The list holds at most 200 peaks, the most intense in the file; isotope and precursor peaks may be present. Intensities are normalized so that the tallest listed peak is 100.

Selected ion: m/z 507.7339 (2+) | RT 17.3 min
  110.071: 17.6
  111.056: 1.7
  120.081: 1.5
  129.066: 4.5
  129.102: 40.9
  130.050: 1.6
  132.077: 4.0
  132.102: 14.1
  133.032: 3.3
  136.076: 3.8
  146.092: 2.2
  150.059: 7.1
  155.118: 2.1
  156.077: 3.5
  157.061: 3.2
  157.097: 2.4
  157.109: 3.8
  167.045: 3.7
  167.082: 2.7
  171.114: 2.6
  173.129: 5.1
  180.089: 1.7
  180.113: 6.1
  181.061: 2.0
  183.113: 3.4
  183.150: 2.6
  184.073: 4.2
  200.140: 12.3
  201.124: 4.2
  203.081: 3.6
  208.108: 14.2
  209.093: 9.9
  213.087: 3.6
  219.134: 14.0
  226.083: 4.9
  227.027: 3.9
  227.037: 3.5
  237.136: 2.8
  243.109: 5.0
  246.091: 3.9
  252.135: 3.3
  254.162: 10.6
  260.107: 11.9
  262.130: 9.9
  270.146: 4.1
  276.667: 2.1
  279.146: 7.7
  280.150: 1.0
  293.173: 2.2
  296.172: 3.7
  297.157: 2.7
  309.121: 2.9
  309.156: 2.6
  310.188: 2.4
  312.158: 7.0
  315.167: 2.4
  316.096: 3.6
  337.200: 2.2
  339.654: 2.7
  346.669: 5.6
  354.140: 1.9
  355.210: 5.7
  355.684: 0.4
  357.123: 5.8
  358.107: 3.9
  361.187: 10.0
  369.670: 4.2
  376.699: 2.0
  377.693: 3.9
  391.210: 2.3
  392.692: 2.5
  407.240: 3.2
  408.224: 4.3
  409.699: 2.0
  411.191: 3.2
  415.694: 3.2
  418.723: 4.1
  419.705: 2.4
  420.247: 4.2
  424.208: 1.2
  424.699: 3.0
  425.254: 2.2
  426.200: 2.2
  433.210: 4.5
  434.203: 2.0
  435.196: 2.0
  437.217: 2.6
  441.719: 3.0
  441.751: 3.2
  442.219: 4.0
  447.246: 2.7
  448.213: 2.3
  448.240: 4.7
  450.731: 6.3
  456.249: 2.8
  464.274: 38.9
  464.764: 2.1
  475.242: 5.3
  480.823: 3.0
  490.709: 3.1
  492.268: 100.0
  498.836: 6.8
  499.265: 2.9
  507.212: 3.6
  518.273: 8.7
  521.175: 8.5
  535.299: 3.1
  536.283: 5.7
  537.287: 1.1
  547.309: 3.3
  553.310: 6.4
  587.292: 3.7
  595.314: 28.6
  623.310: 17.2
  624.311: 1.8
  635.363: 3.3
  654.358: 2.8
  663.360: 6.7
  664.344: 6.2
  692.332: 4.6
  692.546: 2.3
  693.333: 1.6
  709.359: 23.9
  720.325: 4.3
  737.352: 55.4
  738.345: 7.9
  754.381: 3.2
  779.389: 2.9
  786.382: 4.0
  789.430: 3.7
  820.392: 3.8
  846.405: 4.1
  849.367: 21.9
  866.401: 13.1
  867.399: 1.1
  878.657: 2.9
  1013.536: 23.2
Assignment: RPTHMNQM (confident)
Formula: C40H67N15O12S2; Monoisotopic mass: 1013.4535 Da; Mass error: -0.3 ppm; Explained intensity: 39%; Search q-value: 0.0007; Measured neutral mass: 1013.453 Da
Peak annotations: 110.071 [immonium H], 150.059 [y_1+], 237.136 [b_2-NH3+], 254.162 [b_2+], 260.107 [y_2-H2O+], 312.158 [b_5++], 337.200 [b_3-H2O+], 355.210 [b_3+], 424.208 [b_7-H2O++], 424.699 [b_7-NH3++], 433.210 [b_7++], 464.274 [a_4+], 475.242 [b_4-NH3+], 492.268 [b_4+], 595.314 [a_5+], 623.310 [b_5+], 624.311 [b_5+ M+1], 709.359 [a_6+], 720.325 [b_6-NH3+], 737.352 [b_6+]

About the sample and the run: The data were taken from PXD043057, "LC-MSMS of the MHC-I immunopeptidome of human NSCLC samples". Species sampled: Homo sapiens. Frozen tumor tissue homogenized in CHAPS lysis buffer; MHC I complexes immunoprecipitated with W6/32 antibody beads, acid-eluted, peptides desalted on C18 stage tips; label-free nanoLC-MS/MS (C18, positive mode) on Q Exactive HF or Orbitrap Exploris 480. The sample: material: lung tumor tissue; clinical group: non-small cell lung carcinoma; extract: MHC class I immunoprecipitation (W6/32), eluted peptides. No protease was added before measurement.